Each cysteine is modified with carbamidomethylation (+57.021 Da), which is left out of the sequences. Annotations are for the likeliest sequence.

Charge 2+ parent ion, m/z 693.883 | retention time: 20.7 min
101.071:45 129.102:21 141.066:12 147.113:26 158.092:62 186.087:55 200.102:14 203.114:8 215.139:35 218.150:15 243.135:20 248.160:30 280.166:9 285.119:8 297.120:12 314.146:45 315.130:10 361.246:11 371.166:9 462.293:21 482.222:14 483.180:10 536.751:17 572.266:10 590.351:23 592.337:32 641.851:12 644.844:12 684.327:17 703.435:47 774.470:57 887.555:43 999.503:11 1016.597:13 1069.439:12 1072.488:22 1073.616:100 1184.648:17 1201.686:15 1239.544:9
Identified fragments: 147.113 = y_1, 248.160 = y_2, 361.246 = y_3, 462.293 = y_4, 590.351 = y_5, 703.435 = y_6, 774.470 = y_7, 887.555 = y_8, 1016.597 = y_9, 1073.616 = y_10, 1201.686 = y_11, 186.087 = b_2, 314.146 = b_3, 371.166 = b_4, 684.327 = b_7, 129.102 = y_1-H2O, 1184.648 = y_11-NH3, 592.337 = y_11-H2O^2, 297.120 = b_3-NH3, 483.180 = b_5-NH3, 158.092 = a_2, 200.102 = int AQ, 215.139 = int TI, 243.135 = int EL, 315.130 = int QGE, 101.071 = Imm-Q
Top hit: NAQGELALQTITK
Chance of being right: 99%
Modifications: none | Calculated monoisotopic mass: 1385.7514 Da | Residues whose order the peaks leave open: N1-A2

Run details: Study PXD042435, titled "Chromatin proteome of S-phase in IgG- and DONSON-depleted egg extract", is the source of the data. Species: Xenopus laevis. Conditions of this sample: material: egg extract replicating chromatin; fraction: band 06. Enzymatic digestion was performed using trypsin. The instrument used was Orbitrap Fusion Lumos.